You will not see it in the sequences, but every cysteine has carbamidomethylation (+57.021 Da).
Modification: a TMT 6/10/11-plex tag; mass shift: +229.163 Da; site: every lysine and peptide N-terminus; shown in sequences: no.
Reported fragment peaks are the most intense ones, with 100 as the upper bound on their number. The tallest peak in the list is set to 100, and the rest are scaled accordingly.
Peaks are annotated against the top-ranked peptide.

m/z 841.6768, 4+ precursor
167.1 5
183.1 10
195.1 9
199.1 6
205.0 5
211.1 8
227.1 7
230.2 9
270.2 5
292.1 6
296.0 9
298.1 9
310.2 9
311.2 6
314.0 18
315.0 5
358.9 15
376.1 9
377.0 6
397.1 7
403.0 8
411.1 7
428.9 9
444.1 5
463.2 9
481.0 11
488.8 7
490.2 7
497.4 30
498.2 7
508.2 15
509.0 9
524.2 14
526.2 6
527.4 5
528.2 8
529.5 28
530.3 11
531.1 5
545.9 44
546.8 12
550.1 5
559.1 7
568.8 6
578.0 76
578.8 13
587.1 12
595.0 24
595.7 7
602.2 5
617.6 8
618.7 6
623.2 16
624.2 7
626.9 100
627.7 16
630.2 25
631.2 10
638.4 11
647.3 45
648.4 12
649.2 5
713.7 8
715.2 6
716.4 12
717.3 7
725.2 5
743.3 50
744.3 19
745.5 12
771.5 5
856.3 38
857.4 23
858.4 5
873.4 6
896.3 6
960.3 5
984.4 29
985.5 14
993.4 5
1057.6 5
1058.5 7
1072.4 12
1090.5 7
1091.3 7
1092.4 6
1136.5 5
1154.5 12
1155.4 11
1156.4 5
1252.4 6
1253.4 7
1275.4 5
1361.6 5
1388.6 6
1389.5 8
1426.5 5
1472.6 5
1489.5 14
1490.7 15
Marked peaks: y1 +K = 376.1 | y2 +S = 463.2 | y4 +PS = 647.3 | y7 +PM[+15.9949]S[+79.9663] = 1058.5 | y8 +P = 1155.4 | y9 +P = 1252.4 | y9^2 = 626.9 | b3 +EAE = 559.1 | b4 +A = 630.2 | b5 +L = 743.3 | b6 +L = 856.3 | b6^2 = 428.9 | b7 +Q = 984.4 | b10^2 +SM[+15.9949]G = 638.4 | b11 +L = 1388.6 | b12 +T = 1489.5 | y5-H3PO4 = 716.4 | y7-H3PO4 = 960.3 | y8-H3PO4 = 1057.6 | y9-H3PO4 = 1154.5 | b12-NH3 = 1472.6 | a4 = 602.2 | y9-H3PO4^2 or y8^2 = 578.0 | b4 13C = 631.2 | y4 13C = 648.4 | y5-H3PO4 13C = 717.3 | b5 13C = 744.3 | b6 13C = 857.4 | b7 13C = 985.5 | y8 13C = 1156.4 | b12 13C = 1490.7
Proposed peptide: EAEALLQSM[+15.9949]GLTPESPIVPPPM[+15.9949]S[+79.9663]PSSK
Reliability: confident
Other possibilities: none in contention
Monoisotopic mass: 3362.6796 Da | Mass error: -0.5 ppm | Intensity explained: 48%

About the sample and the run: The biological source of the sample is Homo sapiens. Sample conditions: material: liver biopsy; clinical group: chronic hepatitis C virus infection; treatment: before and after direct-acting antiviral therapy mixed in TMT plex. The mass spectrometer was Orbitrap Fusion. Expect fragment mass errors of up to 0.5 m/z.